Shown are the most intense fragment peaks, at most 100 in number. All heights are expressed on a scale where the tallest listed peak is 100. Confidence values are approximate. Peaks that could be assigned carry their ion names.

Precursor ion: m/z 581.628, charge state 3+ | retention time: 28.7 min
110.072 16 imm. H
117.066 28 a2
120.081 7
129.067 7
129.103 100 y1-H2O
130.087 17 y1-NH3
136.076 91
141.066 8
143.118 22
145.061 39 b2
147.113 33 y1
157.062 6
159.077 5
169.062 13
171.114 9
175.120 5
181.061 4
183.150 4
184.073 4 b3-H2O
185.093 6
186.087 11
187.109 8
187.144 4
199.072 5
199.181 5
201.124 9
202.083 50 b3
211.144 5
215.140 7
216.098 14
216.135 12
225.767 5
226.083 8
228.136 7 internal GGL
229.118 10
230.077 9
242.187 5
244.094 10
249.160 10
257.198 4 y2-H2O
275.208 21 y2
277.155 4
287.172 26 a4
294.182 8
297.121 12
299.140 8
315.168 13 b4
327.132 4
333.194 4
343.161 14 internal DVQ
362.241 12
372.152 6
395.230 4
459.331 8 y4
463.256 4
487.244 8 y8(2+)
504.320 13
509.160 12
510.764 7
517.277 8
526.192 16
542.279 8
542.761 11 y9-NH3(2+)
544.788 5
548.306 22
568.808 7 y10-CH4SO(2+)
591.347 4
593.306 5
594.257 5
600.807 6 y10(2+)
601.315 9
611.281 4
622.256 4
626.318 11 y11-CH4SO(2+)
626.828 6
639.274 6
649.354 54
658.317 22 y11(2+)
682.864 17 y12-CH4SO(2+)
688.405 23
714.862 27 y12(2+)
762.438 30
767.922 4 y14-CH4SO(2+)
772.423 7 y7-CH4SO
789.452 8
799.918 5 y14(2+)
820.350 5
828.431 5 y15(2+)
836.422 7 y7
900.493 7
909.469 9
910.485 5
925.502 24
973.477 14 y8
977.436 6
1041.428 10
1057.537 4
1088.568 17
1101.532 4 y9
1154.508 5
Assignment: SGGLLDVQHDM(ox)DALKK [0.99]
Mods: oxidation on M11
Elemental formula: C73H123N21O26S
Theoretical neutral mass: 1741.8669 Da
Backbone bonds with an ion: 12 of 15
Precursor neutral mass: 1741.862 Da
Residues whose order the peaks leave open: D10-D12, A13-L14
Looks chimeric with: EGQNDIYYITGESKK/3 at m/z 582.28, with y3 362.241, y5 548.306, y6 649.354, y7 762.438, b7 820.350, y8 925.502, y9 1088.568

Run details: The protease used was trypsin. The peptide ions were fragmented by HCD.